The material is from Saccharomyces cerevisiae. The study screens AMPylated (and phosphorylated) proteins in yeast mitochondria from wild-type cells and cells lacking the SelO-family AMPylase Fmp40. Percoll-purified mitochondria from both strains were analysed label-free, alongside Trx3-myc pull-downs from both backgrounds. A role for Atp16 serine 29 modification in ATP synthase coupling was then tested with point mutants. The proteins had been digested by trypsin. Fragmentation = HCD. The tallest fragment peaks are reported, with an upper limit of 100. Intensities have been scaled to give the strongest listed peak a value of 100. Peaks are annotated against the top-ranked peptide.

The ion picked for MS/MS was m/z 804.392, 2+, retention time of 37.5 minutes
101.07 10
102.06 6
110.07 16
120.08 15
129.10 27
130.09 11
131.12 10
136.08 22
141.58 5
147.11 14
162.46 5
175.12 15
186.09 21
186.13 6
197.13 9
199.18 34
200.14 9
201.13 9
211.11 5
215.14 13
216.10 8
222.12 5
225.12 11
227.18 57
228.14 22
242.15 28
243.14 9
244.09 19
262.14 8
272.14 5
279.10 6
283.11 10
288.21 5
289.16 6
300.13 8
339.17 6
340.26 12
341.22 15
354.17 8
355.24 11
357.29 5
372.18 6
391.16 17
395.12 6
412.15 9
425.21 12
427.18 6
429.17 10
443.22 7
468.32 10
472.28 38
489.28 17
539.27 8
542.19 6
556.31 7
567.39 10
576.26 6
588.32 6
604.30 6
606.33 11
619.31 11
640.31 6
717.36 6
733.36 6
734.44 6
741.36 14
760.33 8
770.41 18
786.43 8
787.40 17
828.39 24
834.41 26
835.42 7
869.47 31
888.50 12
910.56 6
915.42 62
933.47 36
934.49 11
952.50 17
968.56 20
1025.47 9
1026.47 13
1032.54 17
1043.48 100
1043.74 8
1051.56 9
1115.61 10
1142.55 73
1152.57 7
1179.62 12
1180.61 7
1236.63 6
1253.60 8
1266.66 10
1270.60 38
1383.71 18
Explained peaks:
  147.11 y1
  262.14 y2
  472.28 y4
  619.31 y5
  733.36 y6
  834.41 y7
  933.47 y8
  1032.54 y9
  1179.62 y10
  186.09 b2
  300.13 b3
  429.17 b4
  129.10 y1-H2O
  130.09 y1-NH3
  770.41 y7-CH4SO
  869.47 y8-CH4SO
  1115.61 y10-CH4SO
  283.11 b3-NH3
  412.15 b4-NH3
  272.14 a3
  102.06 imm. E
  120.08 imm. F
Shortlist:
1) ANNEFVVTNM[Oxidation]PLDK - 99%
Modifications: oxidation on M10 | Formula: C69H110N18O24S | Calculated monoisotopic mass: 1606.7661 Da | Explained intensity: 25% | Source protein: Uncharacterized protein YBL059W (YBL059W, P34224) | Taxon: Saccharomyces cerevisiae | Precursor neutral mass: 1606.769 Da | Residues the ladder does not order: A1-N2, P11-L12